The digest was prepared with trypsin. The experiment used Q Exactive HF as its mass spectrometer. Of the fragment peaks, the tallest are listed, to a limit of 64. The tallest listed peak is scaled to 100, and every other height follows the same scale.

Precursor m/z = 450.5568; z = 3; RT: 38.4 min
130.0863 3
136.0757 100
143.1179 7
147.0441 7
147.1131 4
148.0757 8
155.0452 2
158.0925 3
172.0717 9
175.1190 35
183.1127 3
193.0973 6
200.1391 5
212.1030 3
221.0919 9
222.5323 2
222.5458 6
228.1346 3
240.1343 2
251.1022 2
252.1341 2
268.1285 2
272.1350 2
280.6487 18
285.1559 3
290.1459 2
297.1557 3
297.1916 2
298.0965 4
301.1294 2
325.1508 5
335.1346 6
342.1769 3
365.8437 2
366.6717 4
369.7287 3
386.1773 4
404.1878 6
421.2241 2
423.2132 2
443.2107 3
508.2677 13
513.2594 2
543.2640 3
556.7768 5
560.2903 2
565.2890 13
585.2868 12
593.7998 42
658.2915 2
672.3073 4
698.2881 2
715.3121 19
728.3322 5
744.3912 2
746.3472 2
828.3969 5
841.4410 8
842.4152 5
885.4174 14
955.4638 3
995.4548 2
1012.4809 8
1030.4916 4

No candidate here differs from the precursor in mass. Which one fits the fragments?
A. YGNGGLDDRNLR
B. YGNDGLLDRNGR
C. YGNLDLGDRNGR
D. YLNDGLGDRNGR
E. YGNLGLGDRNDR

E fits best.

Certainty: 99%
Labelled peaks: 136.0757 -> imm. Y; 158.0925 -> y(1)-NH3; 172.0717 -> internal-GN; 175.1190 -> y(1); 193.0973 -> a(2); 200.1391 -> internal-NL-CO; 221.0919 -> b(2); 228.1346 -> internal-NL; 272.1350 -> y(2)-H2O; 280.6487 -> y(4)^2; 285.1559 -> internal-GNL; 290.1459 -> y(2); 335.1346 -> b(3); 342.1769 -> internal-GNLG; 366.6717 -> y(6)^2; 386.1773 -> y(3)-H2O; 404.1878 -> y(3); 423.2132 -> y(7)^2; 443.2107 -> y(8)-NH3^2; 508.2677 -> y(9)^2; 543.2640 -> y(4)-NH3; 556.7768 -> y(10)-NH3^2; 560.2903 -> y(4); 565.2890 -> y(10)^2; 585.2868 -> y(11)-NH3^2; 593.7998 -> y(11)^2; 658.2915 -> y(5)-NH3; 715.3121 -> y(6)-NH3; 828.3969 -> y(7)-NH3; 885.4174 -> y(8)-NH3